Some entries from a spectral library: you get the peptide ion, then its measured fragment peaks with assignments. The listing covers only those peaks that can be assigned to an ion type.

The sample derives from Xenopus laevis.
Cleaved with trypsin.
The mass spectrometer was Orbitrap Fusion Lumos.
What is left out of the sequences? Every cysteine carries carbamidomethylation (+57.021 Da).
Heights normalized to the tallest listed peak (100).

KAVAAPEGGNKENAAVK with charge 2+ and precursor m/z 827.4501
'129.102','19' <y1-H2O>
'171.113','7' <internal-AV>
'182.129','5' <b2-H2O>
'242.150','10' <internal-AVA>
'246.180','6' <y2>
'271.210','5' <a3>
'281.198','13' <b3-H2O>
'299.207','16' <b3>
'313.185','7' <internal-AVAA>
'317.219','6' <y3>
'370.245','30' <b4>
'413.286','13' <a5>
'423.278','6' <b5-H2O>
'441.282','74' <b5>
'607.313','11' <y12++>
'678.357','6' <y14++>
'704.854','5' <b15++>
'727.883','11' <y15++>
'754.401','9' <b16++>
'987.516','8' <y10>
'1116.574','7' <y11>
'1196.582','9' <y12-NH3>
'1213.614','100' <y12>
'1284.651','21' <y13>
'1355.685','15' <y14>
Assignment confidence: 0.99

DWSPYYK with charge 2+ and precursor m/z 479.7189
'129.102','22' <y1-H2O>
'136.076','34' <Y immonium>
'147.113','29' <y1>
'274.119','100' <a2>
'284.105','16' <b2-H2O>
'302.115','23' <b2>
'310.176','50' <y2>
'570.293','31' <y4>
'657.324','71' <y5>
Assignment confidence: 0.90

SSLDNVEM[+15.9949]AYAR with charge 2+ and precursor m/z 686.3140
'136.076','15' <Y immonium>
'147.076','27' <a2>
'157.060','22' <b2-H2O>
'175.072','57' <b2>
'175.119','43' <y1>
'246.156','29' <y2>
'270.144','40' <b3-H2O>
'480.257','27' <y4>
'500.202','25' <b5-NH3>
'692.336','45' <y6-CH4SO>
'756.335','100' <y6>
'969.451','31' <y8>
'1084.469','52' <y9>
Assignment confidence: 0.99

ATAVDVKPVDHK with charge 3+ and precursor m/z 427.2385
'110.072','18' <H immonium>
'129.102','100' <y1-H2O>
'130.086','8' <y1-NH3>
'143.118','37' <internal-AV-CO>
'145.097','87' <a2>
'147.113','16' <y1>
'155.082','31' <b2-H2O>
'171.113','20' <internal-AV>
'173.092','64' <b2>
'187.108','12' <internal-VD-CO>
'215.103','7' <internal-VD>
'226.119','19' <b3-H2O>
'228.171','13' <internal-VK>
'266.162','22' <y2-H2O>
'284.172','51' <y2>
'286.140','41' <internal-AVD>
'312.156','7' <internal-PVD>
'385.208','8' <internal-AVDV>
'387.188','8' <internal-TAVD>
'399.199','7' <y3>
'411.746','6' <y7++>
'449.215','9' <internal-PVDH>
'469.259','12' <y8++>
'518.794','13' <y9++>
'545.307','10' <y10-H2O++>
'554.313','23' <y10++>
'577.310','26' <y5-H2O>
'595.321','72' <y5>
'604.836','10' <y11++>
'705.405','7' <y6-H2O>
'723.415','19' <y6>
'822.482','7' <y7>
'937.508','18' <y8>
Assignment confidence: 0.99